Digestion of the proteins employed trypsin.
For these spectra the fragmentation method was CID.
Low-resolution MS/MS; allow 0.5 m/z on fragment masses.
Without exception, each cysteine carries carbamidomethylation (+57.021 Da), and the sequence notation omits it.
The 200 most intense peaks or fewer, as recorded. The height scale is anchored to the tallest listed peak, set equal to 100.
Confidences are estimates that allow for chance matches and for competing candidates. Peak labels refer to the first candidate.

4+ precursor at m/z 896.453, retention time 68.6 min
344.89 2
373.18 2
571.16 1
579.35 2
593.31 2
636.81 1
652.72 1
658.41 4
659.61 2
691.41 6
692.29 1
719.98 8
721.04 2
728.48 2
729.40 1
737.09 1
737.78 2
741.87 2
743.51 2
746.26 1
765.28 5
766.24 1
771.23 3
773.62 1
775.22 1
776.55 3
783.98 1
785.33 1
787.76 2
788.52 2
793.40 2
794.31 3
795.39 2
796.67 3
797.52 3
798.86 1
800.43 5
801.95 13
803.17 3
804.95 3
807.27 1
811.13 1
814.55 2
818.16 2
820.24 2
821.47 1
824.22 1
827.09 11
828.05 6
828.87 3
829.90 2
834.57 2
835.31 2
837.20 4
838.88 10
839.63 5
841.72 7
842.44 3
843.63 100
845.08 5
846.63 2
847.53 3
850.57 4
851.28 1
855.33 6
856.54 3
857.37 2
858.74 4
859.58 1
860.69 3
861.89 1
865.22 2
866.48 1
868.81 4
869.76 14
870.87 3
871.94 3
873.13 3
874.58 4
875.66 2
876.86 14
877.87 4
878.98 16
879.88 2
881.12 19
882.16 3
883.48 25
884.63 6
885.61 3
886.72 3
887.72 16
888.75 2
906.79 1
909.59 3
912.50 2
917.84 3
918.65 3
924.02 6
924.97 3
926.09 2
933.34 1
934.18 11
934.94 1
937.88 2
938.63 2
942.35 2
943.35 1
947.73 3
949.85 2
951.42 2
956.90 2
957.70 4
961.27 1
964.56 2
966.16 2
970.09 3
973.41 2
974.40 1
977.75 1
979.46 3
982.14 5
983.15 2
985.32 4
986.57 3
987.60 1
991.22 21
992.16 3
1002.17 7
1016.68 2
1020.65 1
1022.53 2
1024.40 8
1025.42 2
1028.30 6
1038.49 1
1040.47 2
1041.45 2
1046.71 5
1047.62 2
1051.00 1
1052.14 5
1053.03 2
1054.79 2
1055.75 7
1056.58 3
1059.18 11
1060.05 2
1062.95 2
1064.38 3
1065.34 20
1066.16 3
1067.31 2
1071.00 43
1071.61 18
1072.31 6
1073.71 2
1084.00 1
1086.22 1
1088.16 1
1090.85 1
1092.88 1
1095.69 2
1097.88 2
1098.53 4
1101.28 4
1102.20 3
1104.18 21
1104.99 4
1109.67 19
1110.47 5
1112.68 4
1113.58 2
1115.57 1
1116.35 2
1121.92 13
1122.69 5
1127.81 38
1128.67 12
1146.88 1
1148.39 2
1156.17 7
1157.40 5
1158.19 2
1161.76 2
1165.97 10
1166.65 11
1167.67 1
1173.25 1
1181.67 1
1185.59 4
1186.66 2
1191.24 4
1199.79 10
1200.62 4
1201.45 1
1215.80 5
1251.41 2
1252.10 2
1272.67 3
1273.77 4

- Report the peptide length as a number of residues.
  A total of 34 residues.

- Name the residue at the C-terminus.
  That is lysine (K).

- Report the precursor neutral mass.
  Applying (m/z − 1.00728) × 4 yields 3581.783 Da.

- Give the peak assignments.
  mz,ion
658.41,y6
827.09,y15(2+)
883.48,y16(2+)
934.18,y17(2+)
991.22,y18(2+)
1199.79,y22(2+)
1071.00,y30(3+)
1127.81,y32(3+)
1185.59,b12
1272.67,b13
801.95,b16(2+)
659.61,y6 iso1
1186.66,b12 iso1

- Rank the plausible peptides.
  TTAVGAEIAHSFSSNENTITIGTQHELDPLTTVK (prob. 99%)

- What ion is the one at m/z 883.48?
  m/z 883.48 is identified as y16(2+), representing the last 16 residues (ITIGTQHELDPLTTVK), charge 2+.

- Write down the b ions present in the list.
  b12, b13 and b16.